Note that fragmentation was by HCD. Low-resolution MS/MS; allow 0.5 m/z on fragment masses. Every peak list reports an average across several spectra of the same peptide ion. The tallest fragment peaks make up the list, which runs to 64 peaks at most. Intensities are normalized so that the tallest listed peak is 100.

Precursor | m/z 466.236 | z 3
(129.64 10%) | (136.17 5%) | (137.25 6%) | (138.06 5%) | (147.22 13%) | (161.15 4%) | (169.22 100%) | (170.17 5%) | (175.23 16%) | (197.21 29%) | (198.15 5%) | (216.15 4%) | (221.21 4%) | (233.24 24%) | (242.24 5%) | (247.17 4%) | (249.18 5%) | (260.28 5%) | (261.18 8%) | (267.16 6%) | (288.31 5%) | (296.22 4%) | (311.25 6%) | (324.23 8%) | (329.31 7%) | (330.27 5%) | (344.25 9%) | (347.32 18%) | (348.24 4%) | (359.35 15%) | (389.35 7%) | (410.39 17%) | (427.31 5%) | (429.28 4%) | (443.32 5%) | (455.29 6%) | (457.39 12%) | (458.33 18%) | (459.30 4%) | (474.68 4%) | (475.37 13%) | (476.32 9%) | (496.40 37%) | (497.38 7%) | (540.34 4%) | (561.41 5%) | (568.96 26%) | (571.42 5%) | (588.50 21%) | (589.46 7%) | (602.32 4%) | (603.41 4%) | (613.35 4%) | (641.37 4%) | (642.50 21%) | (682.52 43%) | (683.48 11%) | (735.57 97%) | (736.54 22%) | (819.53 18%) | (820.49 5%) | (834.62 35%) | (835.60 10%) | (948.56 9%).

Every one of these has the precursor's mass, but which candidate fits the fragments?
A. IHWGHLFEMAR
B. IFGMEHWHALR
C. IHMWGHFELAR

The answer is B.

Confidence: 99%
Fragment matches:
175.23,y_1
233.24,a_2
261.18,b_2
288.31,y_2
359.35,y_3
410.39,y_6++
496.40,y_4
497.38,y_4 13C
540.34,y_8++
568.96,y_9++
642.50,y_10++
682.52,y_5
683.48,y_5 13C
819.53,y_6
820.49,y_6 13C
948.56,y_7